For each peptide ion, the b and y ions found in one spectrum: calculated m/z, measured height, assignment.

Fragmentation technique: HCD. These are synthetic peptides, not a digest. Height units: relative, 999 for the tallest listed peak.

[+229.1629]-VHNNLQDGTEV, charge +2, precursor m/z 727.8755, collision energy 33
118.086/25 (y1)
247.129/86 (y2)
329.239/160 (b1)
404.237/765 (b5++)
466.298/370 (b2)
468.267/851 (b6++)
520.225/49 (y5)
525.780/999 (b7++)
554.291/604 (b8++)
580.340/234 (b3)
604.815/259 (b9++)
648.284/62 (y6)
669.336/284 (b10++)
694.383/468 (b4)
807.467/691 (b5)
935.526/481 (b6)
1050.553/210 (b7)
1107.574/99 (b8)
1208.622/37 (b9)

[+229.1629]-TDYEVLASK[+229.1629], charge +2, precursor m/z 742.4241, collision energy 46
331.218/150 (b1)
376.276/140 (y1)
446.245/999 (b2)
463.308/160 (y2)
534.345/140 (y3)
609.308/270 (b3)
647.429/80 (y4)
738.351/719 (b4)
746.497/30 (y5)
837.419/160 (b5)
950.503/50 (b6)
1021.540/10 (b7)

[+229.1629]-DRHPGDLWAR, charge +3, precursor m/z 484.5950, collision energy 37
175.119/450 (y1)
246.156/60 (y2)
251.153/160 (b2++)
319.682/70 (b3++)
345.197/170 (b1)
396.719/40 (b5++)
407.714/260 (y7++)
432.235/120 (y3)
454.233/999 (b6++)
476.243/30 (y8++)
501.298/190 (b2)
510.775/250 (b7++)
545.319/519 (y4)
554.294/130 (y9++)
603.815/170 (b8++)
638.357/40 (b3)
639.333/120 (b9++)
660.346/130 (y5)
717.368/380 (y6)
814.421/500 (y7)
907.458/50 (b6)
951.480/90 (y8)
1020.542/30 (b7)

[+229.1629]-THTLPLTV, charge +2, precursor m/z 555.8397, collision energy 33
118.086/20 (y1)
219.134/300 (y2)
331.218/30 (b1)
332.218/20 (y3)
341.708/300 (b4++)
390.234/230 (b5++)
390.734/70 (y7++)
429.271/330 (y4)
446.776/170 (b6++)
468.277/90 (b2)
497.300/70 (b7++)
542.355/20 (y5)
569.324/350 (b3)
682.409/999 (b4)
779.461/20 (b5)
892.545/100 (b6)

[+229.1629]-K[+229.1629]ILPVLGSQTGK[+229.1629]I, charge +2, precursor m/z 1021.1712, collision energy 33
489.360/110 (y2)
546.381/230 (y3)
561.904/50 (b6++)
587.428/619 (b1)
647.429/220 (y4)
700.512/669 (b2)
775.488/100 (y5)
813.596/999 (b3)
862.520/80 (y6)
919.541/400 (y7)
955.624/839 (b12++)
1009.717/250 (b5)
1032.625/250 (y8)
1122.802/180 (b6)
1179.823/70 (b7)
1228.746/959 (y10)
1341.830/240 (y11)
1454.914/260 (y12)

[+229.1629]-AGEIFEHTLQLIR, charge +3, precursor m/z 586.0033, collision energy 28
120.081/428 (F immonium)
175.119/428 (y1)
401.287/143 (y3)
440.772/856 (y7++)
487.271/428 (b3)
505.293/143 (y8++)
507.266/999 (b7++)
529.346/428 (y4)
557.790/714 (b8++)
578.827/143 (y9++)
600.355/714 (b4)
635.369/143 (y10++)
642.430/714 (y5)
678.361/285 (b10++)
734.904/143 (b11++)
743.477/856 (y6)
747.424/428 (b5)
876.466/714 (b6)
880.536/285 (y7)

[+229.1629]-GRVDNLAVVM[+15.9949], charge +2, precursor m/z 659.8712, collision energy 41
166.053/320 (y1)
265.122/130 (y2)
386.219/320 (b5++)
442.761/390 (b6++)
478.280/999 (b7++)
527.814/290 (b8++)
542.361/20 (b3)
577.348/30 (b9++)
657.388/160 (b4)
771.431/90 (b5)
884.515/110 (b6)
955.552/300 (b7)
1054.621/80 (b8)

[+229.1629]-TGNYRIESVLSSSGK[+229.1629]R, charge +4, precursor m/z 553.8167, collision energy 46
175.119/639 (y1)
266.692/30 (y2++)
295.203/70 (y3++)
331.218/210 (b1)
338.719/90 (y4++)
382.235/70 (y5++)
388.239/300 (b2)
411.227/320 (b5++)
425.751/110 (y6++)
467.769/60 (b6++)
482.293/190 (y7++)
502.282/999 (b3)
531.827/100 (y8++)
532.290/400 (b7++)
570.995/30 (y13+++)
575.343/370 (y9++)
575.806/619 (b8++)
625.341/360 (b9++)
628.016/60 (y15+++)
639.864/360 (y10++)
665.346/350 (b4)
680.049/160 (b15+++)
681.883/140 (b10++)
696.406/200 (y11++)
725.399/80 (b11++)
763.462/60 (y5)
768.915/30 (b12++)
850.494/160 (y6)
963.578/90 (y7)
1063.573/30 (b7)

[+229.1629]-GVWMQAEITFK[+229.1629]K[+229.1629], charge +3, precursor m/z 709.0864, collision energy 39
287.192/480 (b1)
367.270/130 (y2++)
376.276/739 (y1)
386.260/999 (b2)
440.805/230 (y3++)
491.328/490 (y4++)
547.871/450 (y5++)
572.339/869 (b3)
612.392/230 (y6++)
647.910/270 (y7++)
703.380/769 (b4)
711.940/350 (y8++)
733.534/280 (y2)
777.460/330 (y9++)
831.438/420 (b5)
870.500/350 (y10++)
875.492/170 (b11++)
880.602/240 (y3)
902.476/250 (b6)
920.034/50 (y11++)
981.650/490 (y4)
1031.518/440 (b7)
1094.734/150 (y5)
1144.602/110 (b8)
1223.776/110 (y6)
1245.650/50 (b9)
1294.813/130 (y7)
1422.872/50 (y8)
1553.913/30 (y9)

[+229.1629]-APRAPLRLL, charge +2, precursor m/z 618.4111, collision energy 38
132.102/30 (y1)
245.186/70 (y2)
301.207/529 (b1)
401.287/60 (y3)
468.311/320 (y8++)
496.322/999 (b7++)
552.864/180 (b8++)
554.361/110 (b3)
611.424/140 (y5)
682.461/240 (y6)
835.535/60 (b6)
935.615/170 (y8)

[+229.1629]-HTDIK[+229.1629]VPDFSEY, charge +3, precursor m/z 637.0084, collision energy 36
182.081/260 (y1)
292.156/80 (b3++)
311.124/10 (y2)
348.698/20 (b4++)
367.229/120 (b1)
468.277/30 (b2)
527.326/939 (b5++)
576.861/899 (b6++)
583.304/360 (b3)
625.387/20 (b7++)
682.901/999 (b8++)
696.388/60 (b4)
756.435/140 (b9++)
757.304/30 (y6)
799.951/130 (b10++)
864.472/80 (b11++)
1053.646/20 (b5)
1152.714/10 (b6)

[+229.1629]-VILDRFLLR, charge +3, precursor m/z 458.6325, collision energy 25
175.119/270 (y1)
274.681/30 (y4++)
288.203/60 (y2)
329.239/70 (b1)
352.732/999 (y5++)
401.287/90 (y3)
410.245/10 (y6++)
413.771/230 (b5++)
442.323/180 (b2)
466.787/10 (y7++)
487.305/50 (b6++)
523.329/50 (y8++)
543.847/220 (b7++)
548.355/190 (y4)
555.407/80 (b3)
600.389/480 (b8++)
670.434/470 (b4)